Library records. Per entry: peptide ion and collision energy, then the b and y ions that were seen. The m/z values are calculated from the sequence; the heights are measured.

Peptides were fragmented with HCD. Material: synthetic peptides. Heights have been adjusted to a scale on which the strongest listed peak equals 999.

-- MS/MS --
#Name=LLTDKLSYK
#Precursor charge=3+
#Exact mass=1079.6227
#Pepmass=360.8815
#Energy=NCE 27
#m/z  Abund  assignment
147.113  534  y1
227.175  241  b2
310.176  113  y2
319.697  67  y5^2
377.211  132  y6^2
397.208  327  y3
427.735  999  y7^2
484.277  476  y8^2
510.292  212  y4
638.387  299  y5
753.414  289  y6
854.462  221  y7

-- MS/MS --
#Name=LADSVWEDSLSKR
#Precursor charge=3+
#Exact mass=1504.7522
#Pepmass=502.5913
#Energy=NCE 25
#m/z  Abund  assignment
175.119  14  y1
185.128  174  b2
195.627  1  y3^2
252.169  2  y4^2
295.685  15  y5^2
300.155  35  b3
303.214  4  y2
353.198  9  y6^2
387.187  13  b4
390.246  19  y3
417.719  16  y7^2
486.256  9  b5
503.330  10  y4
510.759  199  y8^2
560.293  83  y9^2
590.362  35  y5
603.809  171  y10^2
661.323  999  y11^2
666.328  3  b12^2
672.335  4  b6
696.841  630  y12^2
705.389  60  y6
834.432  63  y7
916.405  1  b8
1020.511  71  y8
1119.579  2  y9

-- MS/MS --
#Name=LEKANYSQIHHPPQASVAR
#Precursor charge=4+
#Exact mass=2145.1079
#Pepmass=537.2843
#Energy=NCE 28
#m/z  Abund  assignment
175.119  68  y1
216.632  21  y4^2
243.134  221  b2
246.156  28  y2
345.224  31  y3
360.190  18  b6^2
364.706  91  y7^2
367.197  27  y10^3
403.706  88  b7^2
404.891  56  y11^3
413.233  872  y8^2
432.257  183  y4
447.578  15  y12^3
467.735  21  b8^2
476.588  85  y13^3
481.762  255  y9^2
503.294  313  y5
548.615  224  b14^3
550.291  387  y10^2
556.309  86  b5
568.957  57  y15^3
572.294  52  b15^3
592.636  251  y16^3
592.807  53  b10^2
606.833  366  y11^2
631.352  75  y6
635.334  999  y17^3
661.336  292  b11^2
670.863  228  y12^2
678.349  332  y18^3
709.862  51  b12^2
714.379  227  y13^2
719.372  147  b6
728.405  109  y7
806.404  65  b7
825.458  597  y8
852.932  72  y15^2
857.937  21  b15^2
888.450  81  y16^2
934.463  84  b8
962.517  59  y9
1184.606  44  b10

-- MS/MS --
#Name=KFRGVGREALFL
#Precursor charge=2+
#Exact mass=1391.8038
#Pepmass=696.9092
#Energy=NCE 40
#m/z  Abund  assignment
132.102  418  y1
276.171  173  b2
279.170  854  y2
401.246  298  b7^2
432.272  367  b3
465.767  378  b8^2
501.286  376  b9^2
557.828  234  b10^2
559.327  272  y10^2
588.362  83  b5
631.362  410  b11^2
632.862  170  y11^2
645.383  145  b6
805.457  222  y7
904.525  146  y8
961.547  999  y9